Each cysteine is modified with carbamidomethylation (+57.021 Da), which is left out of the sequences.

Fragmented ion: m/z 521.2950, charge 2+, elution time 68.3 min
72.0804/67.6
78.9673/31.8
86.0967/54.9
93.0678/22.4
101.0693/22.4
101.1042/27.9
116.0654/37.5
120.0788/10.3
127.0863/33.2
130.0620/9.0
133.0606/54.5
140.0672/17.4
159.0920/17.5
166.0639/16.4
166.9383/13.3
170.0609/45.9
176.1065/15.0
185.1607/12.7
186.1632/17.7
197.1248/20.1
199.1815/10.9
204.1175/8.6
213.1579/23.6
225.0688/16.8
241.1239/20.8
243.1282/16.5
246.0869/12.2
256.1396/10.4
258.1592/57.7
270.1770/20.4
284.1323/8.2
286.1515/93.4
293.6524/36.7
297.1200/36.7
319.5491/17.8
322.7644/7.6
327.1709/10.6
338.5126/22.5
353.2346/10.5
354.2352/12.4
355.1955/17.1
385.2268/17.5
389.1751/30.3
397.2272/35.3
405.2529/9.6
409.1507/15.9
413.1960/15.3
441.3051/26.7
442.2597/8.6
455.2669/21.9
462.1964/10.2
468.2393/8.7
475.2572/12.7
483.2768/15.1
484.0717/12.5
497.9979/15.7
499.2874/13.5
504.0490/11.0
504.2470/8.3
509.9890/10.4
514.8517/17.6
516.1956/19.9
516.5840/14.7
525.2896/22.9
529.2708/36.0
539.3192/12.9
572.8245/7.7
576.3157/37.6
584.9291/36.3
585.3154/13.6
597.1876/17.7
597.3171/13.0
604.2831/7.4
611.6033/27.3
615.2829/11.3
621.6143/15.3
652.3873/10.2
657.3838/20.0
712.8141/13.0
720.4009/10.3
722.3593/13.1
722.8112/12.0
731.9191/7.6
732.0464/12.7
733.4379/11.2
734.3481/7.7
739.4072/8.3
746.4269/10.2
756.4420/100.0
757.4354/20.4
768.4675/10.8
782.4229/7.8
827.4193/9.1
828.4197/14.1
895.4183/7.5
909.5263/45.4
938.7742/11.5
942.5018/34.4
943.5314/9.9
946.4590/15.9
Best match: VWVKPWLN (confidence 90%)
PTMs: none
Theoretical neutral mass: 1040.5807 Da
Matched intensity: 31%
Backbone bonds with an ion: 5 of 7
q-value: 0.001
Measured neutral mass: 1040.575 Da
Ions assigned:
| m/z | ion |
|---|---|
| 133.0606 | y1 |
| 529.2708 | y4 |
| 657.3838 | y5 |
| 756.4420 | y6 |
| 942.5018 | y7 |
| 286.1515 | b2 |
| 385.2268 | b3 |
| 909.5263 | b7 |
| 455.2669 | b7^2+ |
| 739.4072 | y6-17 |
| 258.1592 | a2 |
| 72.0804 | Imm-V |
| 86.0967 | Imm-L/I |
| 159.0920 | Imm-W |

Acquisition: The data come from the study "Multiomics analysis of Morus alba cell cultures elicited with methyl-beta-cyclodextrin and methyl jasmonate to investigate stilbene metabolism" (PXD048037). The sample originates from Morus alba. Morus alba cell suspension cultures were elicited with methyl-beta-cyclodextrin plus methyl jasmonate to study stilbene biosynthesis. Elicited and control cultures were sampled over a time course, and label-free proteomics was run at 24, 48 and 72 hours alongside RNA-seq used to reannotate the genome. Sample details: material: suspension culture cells; extract: total protein, phenol extraction, tryptic digest. Proteins were cut into peptides with trypsin. Setup: 6550 iFunnel Q-TOF LC/MS, CID.